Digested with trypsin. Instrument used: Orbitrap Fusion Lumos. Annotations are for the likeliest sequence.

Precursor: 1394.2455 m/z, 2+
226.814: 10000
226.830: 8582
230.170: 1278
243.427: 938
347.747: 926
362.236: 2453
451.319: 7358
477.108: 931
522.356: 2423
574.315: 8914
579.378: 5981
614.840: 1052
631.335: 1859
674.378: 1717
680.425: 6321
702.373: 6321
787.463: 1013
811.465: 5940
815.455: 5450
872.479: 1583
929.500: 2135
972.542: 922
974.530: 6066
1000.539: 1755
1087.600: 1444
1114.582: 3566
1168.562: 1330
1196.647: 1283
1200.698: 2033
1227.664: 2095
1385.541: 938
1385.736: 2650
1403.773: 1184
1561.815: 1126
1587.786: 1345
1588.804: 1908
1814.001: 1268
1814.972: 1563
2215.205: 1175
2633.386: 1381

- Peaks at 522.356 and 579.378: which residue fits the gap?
  The peaks are 57.022 apart, matching glycine (G) with residue mass 57.021.

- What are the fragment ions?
  362.236  b1+
451.319  y1+
522.356  y2+
574.315  b3+
579.378  y3+
631.335  b4+
674.378  a5+
680.425  y4+
702.373  b5+
787.463  a6+
811.465  y5+
815.455  b6+
872.479  b7+
929.500  b8+
972.542  a9+
974.530  y6+
1000.539  b9+
1114.582  b10+
1200.698  y8+
1227.664  b11+
1385.736  b13+
1587.786  b15+

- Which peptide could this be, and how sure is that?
  1. [+304.2071]-GPDGALGGANLGTSDLLYMTGAK[+304.2071] (confident)

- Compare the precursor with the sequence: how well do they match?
  The expected m/z is 1394.2458, making the error -0.2 ppm.

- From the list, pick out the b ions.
  b1, b3, b4, b5, b6, b7, b8, b9, b10, b11, b13 and b15.

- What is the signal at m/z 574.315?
  For m/z 574.315, the assignment is b3+: the first 3 residues (GPD), charge 1+.

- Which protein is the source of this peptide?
  Porin (Bd0459, Q6MQK7), residues 134 to 156.